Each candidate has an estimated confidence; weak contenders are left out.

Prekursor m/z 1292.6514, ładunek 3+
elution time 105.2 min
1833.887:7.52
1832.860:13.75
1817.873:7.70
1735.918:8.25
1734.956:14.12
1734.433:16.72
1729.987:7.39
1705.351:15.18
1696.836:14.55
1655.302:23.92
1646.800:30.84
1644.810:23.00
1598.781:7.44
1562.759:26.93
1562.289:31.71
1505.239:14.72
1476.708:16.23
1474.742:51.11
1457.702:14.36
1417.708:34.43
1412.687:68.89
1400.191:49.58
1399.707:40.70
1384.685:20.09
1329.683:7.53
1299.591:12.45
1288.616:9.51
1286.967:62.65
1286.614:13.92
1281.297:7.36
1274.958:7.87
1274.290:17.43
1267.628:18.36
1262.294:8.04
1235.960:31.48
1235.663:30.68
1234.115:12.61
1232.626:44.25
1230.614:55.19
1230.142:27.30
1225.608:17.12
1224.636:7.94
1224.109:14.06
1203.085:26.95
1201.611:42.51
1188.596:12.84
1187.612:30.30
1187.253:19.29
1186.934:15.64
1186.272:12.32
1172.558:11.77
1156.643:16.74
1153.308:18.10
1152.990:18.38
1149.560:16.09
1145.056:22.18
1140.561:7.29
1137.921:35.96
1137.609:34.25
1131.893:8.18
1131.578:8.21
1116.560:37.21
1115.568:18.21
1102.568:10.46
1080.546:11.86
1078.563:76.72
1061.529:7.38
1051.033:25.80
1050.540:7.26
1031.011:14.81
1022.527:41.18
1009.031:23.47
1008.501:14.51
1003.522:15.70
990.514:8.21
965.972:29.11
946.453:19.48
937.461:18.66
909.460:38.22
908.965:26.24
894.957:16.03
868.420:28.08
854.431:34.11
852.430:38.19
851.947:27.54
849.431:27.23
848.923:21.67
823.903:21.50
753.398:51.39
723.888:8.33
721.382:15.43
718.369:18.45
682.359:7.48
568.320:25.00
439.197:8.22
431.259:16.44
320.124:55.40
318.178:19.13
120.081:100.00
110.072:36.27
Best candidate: GDFFPPERPQQLPHGLGGIGMGLGPGGQPIDANHLNKG - 99%
Molecular formula: C172H263N51O50S | Monoisotopic mass: 3874.9326 Da | Matched intensity: 55% | Bond coverage: 23 of 37 | Source protein: Heterogeneous nuclear ribonucleoprotein M (HNRNPM, P52272) | Residues: 286-323 | Species: Homo sapiens | Order not shown by the fragments: G1-F3, P5-R8, P9-Q11, P13-H14, P25-Q28, P29-I30, N36-G38
Fragment ions: imm(F) (120.081), y10 (1078.563), b12 (1412.687), precursor-NH3^3+ (1286.967), b3 (320.124), y7 (753.398), y15 (1474.742), y26^2+ (1232.626), b23^2+ (1201.611), b19^2+ (1022.527), b28^2+ (1399.707), b16^2+ iso1 (909.460), b15^2+ (852.430), b21^2+ (1116.560), imm(H) (110.072), y14 (1417.708), b31^2+ (1562.289), b14 (1646.800), b18^2+ (965.972), y8 (868.420), b24^2+ (1230.142), b16^2+ (908.965), b20^2+ (1051.033), y5 (568.320), b22^2+ (1145.056), b14^2+ (823.903), b8 (946.453), y3 (318.178), b17^2+ (937.461), y24^2+ (1115.568), y4 (431.259), y34^2+ (1705.351), y34-NH3^2+ (1696.836), y15-NH3 (1457.702), y26-NH3^2+ (1224.109), y11-H2O (1188.596), b11 (1299.591), y35^3+ (1186.272), y6 (682.359), y10-NH3 (1061.529)

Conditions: Sample organism: Homo sapiens. Recorded for this sample: material: cultured cells; method: SILAC triplex (light, medium, heavy), Q Exactive HCD DDA; mixed cell types: embryonic stem cells, embryonic stem cell-derived MSC, bone marrow-derived MSC; extract: nuclear protein fraction; fraction: 7. Fragmented using HCD.